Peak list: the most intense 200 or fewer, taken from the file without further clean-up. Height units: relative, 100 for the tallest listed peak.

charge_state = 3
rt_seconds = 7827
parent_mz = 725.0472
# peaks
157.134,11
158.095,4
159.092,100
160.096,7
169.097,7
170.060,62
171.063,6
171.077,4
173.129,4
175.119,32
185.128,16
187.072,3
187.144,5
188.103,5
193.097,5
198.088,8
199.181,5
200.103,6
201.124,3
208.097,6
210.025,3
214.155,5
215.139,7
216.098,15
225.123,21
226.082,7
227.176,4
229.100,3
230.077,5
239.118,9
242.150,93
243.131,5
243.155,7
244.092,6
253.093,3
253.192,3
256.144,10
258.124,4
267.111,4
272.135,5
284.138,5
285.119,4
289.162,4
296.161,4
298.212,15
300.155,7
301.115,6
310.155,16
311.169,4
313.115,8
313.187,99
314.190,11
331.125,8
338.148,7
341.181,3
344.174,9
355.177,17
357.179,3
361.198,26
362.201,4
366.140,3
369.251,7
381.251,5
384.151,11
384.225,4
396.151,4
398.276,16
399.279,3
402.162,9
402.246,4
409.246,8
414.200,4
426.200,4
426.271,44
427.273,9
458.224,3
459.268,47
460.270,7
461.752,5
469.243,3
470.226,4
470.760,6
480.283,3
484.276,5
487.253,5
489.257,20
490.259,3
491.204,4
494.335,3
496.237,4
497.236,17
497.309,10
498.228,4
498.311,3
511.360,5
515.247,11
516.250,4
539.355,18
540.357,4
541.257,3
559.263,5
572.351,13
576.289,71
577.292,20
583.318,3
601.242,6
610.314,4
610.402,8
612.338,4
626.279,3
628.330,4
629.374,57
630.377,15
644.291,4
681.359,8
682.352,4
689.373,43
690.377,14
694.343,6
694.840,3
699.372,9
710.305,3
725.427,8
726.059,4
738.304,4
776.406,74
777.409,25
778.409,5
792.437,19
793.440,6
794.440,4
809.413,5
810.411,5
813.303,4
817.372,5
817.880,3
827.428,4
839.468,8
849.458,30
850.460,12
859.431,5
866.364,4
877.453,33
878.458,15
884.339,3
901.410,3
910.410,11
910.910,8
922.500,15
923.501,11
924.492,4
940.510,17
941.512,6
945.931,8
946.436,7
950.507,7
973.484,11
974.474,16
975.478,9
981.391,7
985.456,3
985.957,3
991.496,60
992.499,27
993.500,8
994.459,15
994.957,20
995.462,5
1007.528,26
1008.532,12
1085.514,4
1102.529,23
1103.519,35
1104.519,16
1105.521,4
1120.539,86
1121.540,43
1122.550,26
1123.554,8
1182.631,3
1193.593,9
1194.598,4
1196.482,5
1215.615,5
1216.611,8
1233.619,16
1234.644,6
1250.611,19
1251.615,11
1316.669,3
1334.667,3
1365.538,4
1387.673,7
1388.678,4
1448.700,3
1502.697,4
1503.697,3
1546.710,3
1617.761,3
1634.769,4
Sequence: IQAIIADNTIENTSLSQWR 99%
Modified residues: none
Error: +1.0 ppm
Matched intensity: 61%
Source protein: Uncharacterized protein (LtaPh_3634500, A0A640KUI5)
Location: 143-161
Ion assignments: 175.12 -> y1, 361.20 -> y2, 489.26 -> y3, 576.29 -> y4, 689.37 -> y5, 776.41 -> y6, 877.45 -> y7, 991.50 -> y8, 1120.54 -> y9, 1233.62 -> y10, 1334.67 -> y11, 1634.77 -> y14, 242.15 -> b2, 313.19 -> b3, 426.27 -> b4, 539.36 -> b5, 839.47 -> b8, 940.51 -> b9, 1182.63 -> b11, 158.10 -> y1-NH3, 344.17 -> y2-NH3, 559.26 -> y4-NH3, 973.48 -> y8-H2O, 974.47 -> y8-NH3, 1102.53 -> y9-H2O, 1103.52 -> y9-NH3, 1215.62 -> y10-H2O, 1316.67 -> y11-H2O, 1546.71 -> y13-NH3, 1617.76 -> y14-NH3, 225.12 -> b2-NH3, 296.16 -> b3-NH3, 409.25 -> b4-NH3, 922.50 -> b9-H2O, 214.16 -> a2, 398.28 -> a4, 511.36 -> a5, 157.13 -> internal AI-CO, 173.13 -> internal SL-CO, 185.13 -> internal AI, 187.07 -> internal AD, 187.14 -> internal TI-CO, 188.10 -> internal NT-CO, 198.09 -> internal NT-H2O, 199.18 -> internal II-CO, 200.10 -> internal QA, 201.12 -> internal SL, 215.14 -> internal TI, 216.10 -> internal NT, 226.08 -> internal EN-H2O, 227.18 -> internal II, 230.08 -> internal DN, 244.09 -> internal EN, 298.21 -> internal AII, 300.16 -> internal IAD, 301.12 -> internal ADN, 313.12 -> internal DNT-H2O, 331.13 -> internal DNT, 357.18 -> internal IEN, 369.25 -> internal AIIA, 402.16 -> internal ADNT, 414.20 -> internal IADN, 458.22 -> internal NTIE, 159.09 -> imm(W), 160.10 -> imm(W) 13C, 243.16 -> b2 13C, 314.19 -> b3 13C, 362.20 -> y2 13C, 399.28 -> a4 13C, 427.27 -> b4 13C, 490.26 -> y3 13C, 540.36 -> b5 13C, 577.29 -> y4 13C, 690.38 -> y5 13C, 777.41 -> y6 13C, 778.41 -> y6 13C2, 878.46 -> y7 13C, 923.50 -> b9-H2O 13C, 941.51 -> b9 13C, 975.48 -> y8-NH3 13C, 992.50 -> y8 13C, 993.50 -> y8 13C2, 1104.52 -> y9-NH3 13C, 1105.52 -> y9-NH3 13C2, 1121.54 -> y9 13C
Probable second peptide in the scan: WPAWMDHGADGTGYGIGLNR/3 at m/z 725.33, with 284.14 -> b2, 289.16 -> y2, 355.18 -> b3, 402.25 -> y3, 459.27 -> y4, 541.26 -> b4, 572.35 -> y5, 629.37 -> y6, 792.44 -> y7, 849.46 -> y8, 950.51 -> y9, 1007.53 -> y10, 1122.55 -> y11, 1193.59 -> y12, 1250.61 -> y13, 1387.67 -> y14, 1502.70 -> y15

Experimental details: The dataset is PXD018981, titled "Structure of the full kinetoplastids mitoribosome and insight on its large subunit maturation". Species listed for the study: Leishmania tarentolae and Trypanosoma cruzi cruzi. Proteolytic enzyme: trypsin. MS used: Q Exactive.